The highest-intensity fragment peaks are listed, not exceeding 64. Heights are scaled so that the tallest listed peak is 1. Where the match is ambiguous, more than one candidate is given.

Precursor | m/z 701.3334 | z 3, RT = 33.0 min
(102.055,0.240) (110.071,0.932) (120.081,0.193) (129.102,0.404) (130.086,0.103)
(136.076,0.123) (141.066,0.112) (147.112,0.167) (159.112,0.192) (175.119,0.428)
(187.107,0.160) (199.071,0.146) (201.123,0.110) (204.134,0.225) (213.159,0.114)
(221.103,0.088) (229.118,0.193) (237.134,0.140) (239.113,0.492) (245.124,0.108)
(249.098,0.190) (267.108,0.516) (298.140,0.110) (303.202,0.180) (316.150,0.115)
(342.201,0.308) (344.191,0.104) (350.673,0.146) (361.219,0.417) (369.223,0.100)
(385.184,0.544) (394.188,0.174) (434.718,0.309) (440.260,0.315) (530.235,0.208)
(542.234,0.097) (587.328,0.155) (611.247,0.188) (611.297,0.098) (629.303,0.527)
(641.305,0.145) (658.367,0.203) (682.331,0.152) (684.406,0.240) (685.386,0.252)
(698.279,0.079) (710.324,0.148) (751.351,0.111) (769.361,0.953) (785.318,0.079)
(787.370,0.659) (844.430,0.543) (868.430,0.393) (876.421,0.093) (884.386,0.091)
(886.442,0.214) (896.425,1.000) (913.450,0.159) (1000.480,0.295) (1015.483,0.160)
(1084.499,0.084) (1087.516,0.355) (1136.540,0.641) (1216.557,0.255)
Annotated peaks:
- y1, 147.112
- y2, 204.134
- y3, 303.202
- y4, 440.260
- y5, 587.328
- y6, 658.367
- y8, 844.430
- y9, 913.450
- y10, 1000.480
- y11, 1087.516
- y12, 1216.557
- b2, 239.113
- b5, 530.235
- b6, 629.303
- b7²⁺, 350.673
- b8, 787.370
- b8²⁺, 394.188
- b9, 886.442
- b10, 1015.483
- y1-H2O, 129.102
- y1-NH3, 130.086
- y2-NH3, 187.107
- y9-NH3, 896.425
- b2-H2O, 221.103
- b6-H2O, 611.297
- b7-H2O, 682.331
- b8-H2O, 769.361
- b8-H2O²⁺, 385.184
- b9-H2O, 868.430
- b9-H2O²⁺, 434.718
- b11-H2O, 1084.499
- int(VE-CO), 201.123
- int(VE), 229.118
- int(HV), 237.134
- int(SVE-H2O), 298.140
- int(SVE), 316.150
- imm(E), 102.055
- imm(H), 110.071
- imm(F), 120.081
Sequence: HTFSGVASVESSS(-h2o)GEAFHVGK
Conf.: likely
Other possibilities: HTFSGVASVESS(-h2o)SGEAFHVGK, long shot
Protein match: Alpha-2-HS-glycoprotein (AHSG, P12763)
Residues: 313-333
Species: Bos taurus
Precursor neutral mass: 2100.978 Da

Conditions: The study covers Homo sapiens and Mycobacterium tuberculosis H37Rv. Conditions of this sample: material: exhaled breath condensate; extract: total protein, trypsin digest. Digestion of the proteins employed trypsin. Acquired on Q Exactive HF-X.